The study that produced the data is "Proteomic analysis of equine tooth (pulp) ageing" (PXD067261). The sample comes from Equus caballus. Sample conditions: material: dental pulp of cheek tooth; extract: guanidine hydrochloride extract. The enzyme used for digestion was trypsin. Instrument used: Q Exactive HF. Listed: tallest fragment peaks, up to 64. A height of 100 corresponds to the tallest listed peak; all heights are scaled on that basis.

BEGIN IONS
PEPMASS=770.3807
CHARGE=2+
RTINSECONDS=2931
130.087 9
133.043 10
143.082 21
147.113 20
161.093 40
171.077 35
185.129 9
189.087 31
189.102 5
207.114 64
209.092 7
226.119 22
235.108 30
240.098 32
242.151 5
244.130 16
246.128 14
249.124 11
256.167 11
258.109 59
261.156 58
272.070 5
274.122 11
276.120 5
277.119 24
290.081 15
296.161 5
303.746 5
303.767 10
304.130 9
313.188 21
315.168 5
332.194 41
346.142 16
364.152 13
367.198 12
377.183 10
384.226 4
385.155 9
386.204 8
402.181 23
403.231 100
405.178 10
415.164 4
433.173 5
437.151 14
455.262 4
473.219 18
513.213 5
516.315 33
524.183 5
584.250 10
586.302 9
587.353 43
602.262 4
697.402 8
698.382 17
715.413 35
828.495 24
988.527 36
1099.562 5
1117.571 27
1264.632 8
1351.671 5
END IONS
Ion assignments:
y4: 403.231
int(SF-CO): 207.114
b3-H2O: 258.109
y2: 261.156
y6: 587.353
y3: 332.194
a2: 161.093
y9: 988.527
b2-H2O: 171.077
y7: 715.413
y5: 516.315
b2: 189.087
int(SF): 235.108
y10: 1117.571
y8: 828.495
int(FE): 277.119
int(C(cam)IQ): 402.181
int(AA): 143.082
int(IQA): 313.188
y1: 147.113
int(C(cam)IQA): 473.219
y7-NH3: 698.382
y2-NH3: 244.130
int(SFE-H2O): 346.142
int(EC(cam)): 290.081
int(FEC(cam)): 437.151
int(C(cam)I-CO): 246.128
int(SFE): 364.152
int(FE-CO): 249.124
int(AIA): 256.167
int(C(cam)I): 274.122
immonium C(cam): 133.043
b4-H2O: 405.178
y1-NH3: 130.087
int(AI): 185.129
y4-NH3: 386.204
y11: 1264.632
int(IQ): 242.151
y3-NH3: 315.168
int(EC(cam)-H2O): 272.070
b3: 276.120
int(SFEC(cam)): 524.183
y10-H2O: 1099.562
y12: 1351.671
int(QAIA): 384.226
Ranked matches:
  TSSFEC(cam)IQAIAANK | near certain, 99%
Modifications: carbamidomethylation on C6; Formula: C65H106N18O23S; Theoretical neutral mass: 1538.7399 Da; Precursor error: +4.5 ppm; Matched intensity: 85%; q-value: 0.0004; Measured neutral mass: 1538.747 Da; Order not fixed by the main ion series: T1-S2